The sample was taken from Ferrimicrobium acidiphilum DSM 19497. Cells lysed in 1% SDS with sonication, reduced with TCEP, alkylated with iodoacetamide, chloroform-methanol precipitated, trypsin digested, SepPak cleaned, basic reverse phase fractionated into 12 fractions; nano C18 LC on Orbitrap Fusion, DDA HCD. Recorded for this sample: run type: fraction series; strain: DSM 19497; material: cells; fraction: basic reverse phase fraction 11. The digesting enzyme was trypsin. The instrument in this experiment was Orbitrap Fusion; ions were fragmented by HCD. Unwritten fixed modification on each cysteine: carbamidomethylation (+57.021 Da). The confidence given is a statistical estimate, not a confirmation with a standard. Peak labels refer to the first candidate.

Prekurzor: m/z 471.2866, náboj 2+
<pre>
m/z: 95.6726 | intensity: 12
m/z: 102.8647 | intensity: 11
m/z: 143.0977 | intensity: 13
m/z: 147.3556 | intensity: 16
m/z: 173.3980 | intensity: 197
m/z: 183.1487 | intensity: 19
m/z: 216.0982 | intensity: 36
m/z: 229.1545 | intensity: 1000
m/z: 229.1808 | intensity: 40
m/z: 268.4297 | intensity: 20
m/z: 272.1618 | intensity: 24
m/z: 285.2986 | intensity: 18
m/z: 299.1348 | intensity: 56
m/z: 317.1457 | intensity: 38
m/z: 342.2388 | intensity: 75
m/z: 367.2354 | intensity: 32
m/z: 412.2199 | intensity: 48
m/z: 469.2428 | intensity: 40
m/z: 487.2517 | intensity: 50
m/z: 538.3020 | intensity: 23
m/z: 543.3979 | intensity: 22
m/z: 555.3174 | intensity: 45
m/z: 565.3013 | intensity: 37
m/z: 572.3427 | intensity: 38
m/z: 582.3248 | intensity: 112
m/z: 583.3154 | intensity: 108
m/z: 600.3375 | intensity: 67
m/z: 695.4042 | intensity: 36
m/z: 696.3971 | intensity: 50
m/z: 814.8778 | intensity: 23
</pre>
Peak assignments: y(2) (229.1545), b(6)-H2O (582.3248), y(3) (342.2388), b(6) (600.3375), b(3)-H2O (299.1348), b(5) (487.2517), b(7)-NH3 (696.3971), b(4)-H2O (412.2199), b(5)-H2O (469.2428), b(3) (317.1457), a(6) (572.3427), b(7)-H2O (695.4042), b(2) (216.0982), int TIG (272.1618)
Suggested sequence: TNTIGIIPI, probability 99%
Precursor error: -0.7 ppm; Bonds covered: 5 of 8; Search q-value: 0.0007; From protein: DNA-directed RNA polymerase subunit alpha (rpoA, A0A0D8FWV2); Position in protein: 156-164; Cleavage: one end was not made by the enzyme; Residues the ladder does not order: T1-N2, I4-G5, P8-I9